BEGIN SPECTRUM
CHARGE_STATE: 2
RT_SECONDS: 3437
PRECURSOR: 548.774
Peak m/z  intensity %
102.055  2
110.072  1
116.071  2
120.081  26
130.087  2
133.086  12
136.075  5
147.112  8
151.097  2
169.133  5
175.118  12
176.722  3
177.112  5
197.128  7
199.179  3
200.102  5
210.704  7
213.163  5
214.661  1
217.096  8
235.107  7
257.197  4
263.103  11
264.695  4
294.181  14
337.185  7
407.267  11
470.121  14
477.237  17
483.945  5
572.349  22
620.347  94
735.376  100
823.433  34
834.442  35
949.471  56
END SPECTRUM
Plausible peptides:
  FDVDAFINR, confident
Monoisotopic mass: 1095.5349 Da | Intensity explained: 61% | Backbone bonds with an ion: 5 of 8 | Residues the ladder does not order: A5-N8
Fragment assignments: {"120.081": "F immonium", "175.118": "y_1", "235.107": "a_2", "263.103": "b_2", "620.347": "y_5", "735.376": "y_6", "834.442": "y_7", "949.471": "y_8"}

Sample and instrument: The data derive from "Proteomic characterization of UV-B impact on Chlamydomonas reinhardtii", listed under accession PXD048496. Sample organism: Chlamydomonas reinhardtii. The sample: material: cells, membrane-enriched pellet; treatment: UV-B; time: 16 h; medium: High Salt Medium. Digest: trypsin. Instrument: Q Exactive HF.